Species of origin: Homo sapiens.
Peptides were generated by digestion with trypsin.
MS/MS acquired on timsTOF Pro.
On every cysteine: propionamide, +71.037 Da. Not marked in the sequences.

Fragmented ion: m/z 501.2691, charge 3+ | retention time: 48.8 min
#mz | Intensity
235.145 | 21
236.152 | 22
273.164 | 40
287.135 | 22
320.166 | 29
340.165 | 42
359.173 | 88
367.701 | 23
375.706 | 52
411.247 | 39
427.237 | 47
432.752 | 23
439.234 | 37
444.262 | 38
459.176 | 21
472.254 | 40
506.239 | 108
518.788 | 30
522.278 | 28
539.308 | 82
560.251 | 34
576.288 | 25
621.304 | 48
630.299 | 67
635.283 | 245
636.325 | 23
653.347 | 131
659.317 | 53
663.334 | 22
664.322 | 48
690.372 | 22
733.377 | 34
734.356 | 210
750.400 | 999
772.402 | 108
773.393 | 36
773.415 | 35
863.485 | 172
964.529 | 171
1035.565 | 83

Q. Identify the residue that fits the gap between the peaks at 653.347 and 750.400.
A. The separation is 97.053, consistent with proline (P) at residue mass 97.053.

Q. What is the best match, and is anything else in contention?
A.
  YVGFATLPNQVHR | 99%

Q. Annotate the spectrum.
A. 235.145 is a2; 320.166 is b3; 340.165 is int. PNQ; 375.706 is y6^2+; 411.247 is y3; 522.278 is y4-17; 539.308 is y4; 576.288 is int. PNQVH; 621.304 is b6-18; 636.325 is y5-17; 653.347 is y5; 733.377 is y6-17; 750.400 is y6; 863.485 is y7; 964.529 is y8; 1035.565 is y9

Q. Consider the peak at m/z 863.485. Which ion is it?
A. m/z 863.485 is identified as y7, representing the last 7 residues (LPNQVHR), charge 1+.

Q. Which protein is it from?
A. Septin-4 (SEPTIN4, O43236), residues 124 to 136 (not unique: other genes encoding it, 1).